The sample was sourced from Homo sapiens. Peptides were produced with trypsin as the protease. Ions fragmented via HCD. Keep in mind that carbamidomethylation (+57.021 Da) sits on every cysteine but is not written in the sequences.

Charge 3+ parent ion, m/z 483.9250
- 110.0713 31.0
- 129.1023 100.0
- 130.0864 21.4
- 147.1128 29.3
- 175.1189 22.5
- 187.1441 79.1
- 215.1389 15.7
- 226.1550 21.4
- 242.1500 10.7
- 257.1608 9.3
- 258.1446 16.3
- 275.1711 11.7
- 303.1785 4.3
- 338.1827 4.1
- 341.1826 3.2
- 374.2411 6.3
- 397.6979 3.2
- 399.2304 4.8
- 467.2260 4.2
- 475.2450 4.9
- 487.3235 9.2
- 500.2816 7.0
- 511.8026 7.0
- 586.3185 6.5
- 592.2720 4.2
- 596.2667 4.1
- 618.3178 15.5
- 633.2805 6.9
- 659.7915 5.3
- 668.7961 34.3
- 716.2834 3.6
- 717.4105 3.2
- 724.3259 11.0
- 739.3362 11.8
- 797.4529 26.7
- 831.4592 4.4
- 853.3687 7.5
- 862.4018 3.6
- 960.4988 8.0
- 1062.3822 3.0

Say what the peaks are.
147.1128: y(1)+ +K; 275.1711: y(2)+ +Q; 374.2411: y(3)+ +V; 487.3235: y(4)+ +L; 717.4105: y(6)+ +TE; 831.4592: y(7)+ +N; 960.4988: y(8)+ +E; 618.3178: y(10)++ +M(ox)K; 215.1389: b(2)+ +TI; 129.1023: y(1)-H2O+; 130.0864: y(1)-NH3+; 257.1608: y(2)-H2O+; 258.1446: y(2)-NH3+; 586.3185: y(10)-CH4SO++; 187.1441: a(2)+

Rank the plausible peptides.
TIM(ox)KENTELVQK
Est. probability: 99%

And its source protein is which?
Transport and Golgi organization protein 1 homolog (MIA3, Q5JRA6), residues 1222 to 1233.